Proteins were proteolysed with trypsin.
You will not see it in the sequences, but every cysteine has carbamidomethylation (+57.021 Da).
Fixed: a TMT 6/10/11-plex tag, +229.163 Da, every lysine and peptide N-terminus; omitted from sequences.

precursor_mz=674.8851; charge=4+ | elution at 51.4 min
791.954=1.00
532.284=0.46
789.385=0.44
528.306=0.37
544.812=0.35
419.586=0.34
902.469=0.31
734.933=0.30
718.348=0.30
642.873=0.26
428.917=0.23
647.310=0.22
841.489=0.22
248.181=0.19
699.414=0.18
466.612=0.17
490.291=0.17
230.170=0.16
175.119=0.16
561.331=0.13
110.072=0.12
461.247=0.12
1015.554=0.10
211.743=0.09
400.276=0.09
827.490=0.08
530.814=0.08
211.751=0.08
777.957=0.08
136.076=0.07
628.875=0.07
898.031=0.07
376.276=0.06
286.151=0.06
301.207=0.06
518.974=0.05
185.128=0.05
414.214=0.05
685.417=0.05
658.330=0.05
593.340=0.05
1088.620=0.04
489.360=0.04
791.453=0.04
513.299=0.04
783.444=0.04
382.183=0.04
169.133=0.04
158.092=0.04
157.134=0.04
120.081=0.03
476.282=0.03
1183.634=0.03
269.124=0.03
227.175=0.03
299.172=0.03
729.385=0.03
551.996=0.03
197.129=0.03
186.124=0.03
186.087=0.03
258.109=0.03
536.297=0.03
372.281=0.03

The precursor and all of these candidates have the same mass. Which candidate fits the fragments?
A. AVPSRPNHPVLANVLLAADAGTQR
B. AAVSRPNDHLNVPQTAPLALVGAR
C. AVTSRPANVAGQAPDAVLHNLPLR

The answer is A. Ion matches (b and y): 25 for A, 3 for B and 4 for C.

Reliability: confident, 99%
Fragment matches: 110.07 [immonium H]; 157.13 [internal LA-28]; 158.09 [y1-17]; 169.13 [internal VP-28]; 175.12 [y1]; 185.13 [internal LA]; 186.09 [internal AN]; 197.13 [internal VP]; 227.18 [internal LL]; 230.17 [cleaved tag]; 258.11 [internal AAD]; 286.15 [y2-17]; 299.17 [internal LAN]; 301.21 [b1]; 372.28 [a2]; 400.28 [b2]; 428.92 [b10^3+]; 461.25 [y4]; 466.61 [b11^3+]; 476.28 [b7^2+]; 490.29 [b12^3+]; 528.31 [b13^3+]; 532.28 [y5]; 536.30 [b8-17^2+]; 544.81 [b8^2+]; 561.33 [b14^3+]; 593.34 [b9^2+]; 642.87 [b10^2+]; 647.31 [y6]; 699.41 [b11^2+]; 718.35 [y7]; 734.93 [b12^2+]; 783.44 [b13-17^2+]; 789.39 [y8]; 791.95 [b13^2+]; 841.49 [b14^2+]; 898.03 [b15^2+]; 902.47 [y9]; 1015.55 [y10]; 1088.62 [b8]